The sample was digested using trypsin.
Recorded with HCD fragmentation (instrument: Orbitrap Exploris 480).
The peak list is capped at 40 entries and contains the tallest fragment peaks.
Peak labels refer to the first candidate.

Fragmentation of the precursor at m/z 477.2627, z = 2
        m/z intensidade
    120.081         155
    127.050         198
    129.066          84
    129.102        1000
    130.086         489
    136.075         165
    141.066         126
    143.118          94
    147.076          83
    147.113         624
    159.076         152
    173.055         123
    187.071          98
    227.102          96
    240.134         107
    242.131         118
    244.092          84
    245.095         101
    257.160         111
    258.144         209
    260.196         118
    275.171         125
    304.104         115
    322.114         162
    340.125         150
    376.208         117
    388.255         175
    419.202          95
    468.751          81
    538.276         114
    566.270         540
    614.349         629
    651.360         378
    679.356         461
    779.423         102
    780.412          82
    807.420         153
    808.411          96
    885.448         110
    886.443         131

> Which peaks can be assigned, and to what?
147.113 -> y1+; 275.171 -> y2+; 388.255 -> y3+; 419.202 -> b3+; 566.270 -> b4+; 679.356 -> b5+; 807.420 -> b6+; 129.102 -> y1-H2O+; 130.086 -> y1-NH3+; 257.160 -> y2-H2O+; 258.144 -> y2-NH3+; 538.276 -> a4+; 651.360 -> a5+; 779.423 -> a6+; 468.751 -> parent-NH3++; 120.081 -> immonium F

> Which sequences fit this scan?
DRFFIQK
ID confidence: 85%
Alternatives: none of these (15%)

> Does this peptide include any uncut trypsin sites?
1, located after R2.

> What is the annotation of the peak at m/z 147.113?
Identity of m/z 147.113: y1+ - the last residue (K), charge 1+.

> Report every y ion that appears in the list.
y1, y2 and y3.

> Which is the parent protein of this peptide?
Uncharacterized protein (AXG93_2294s1090, A0A176WFB3), residues 113 to 119.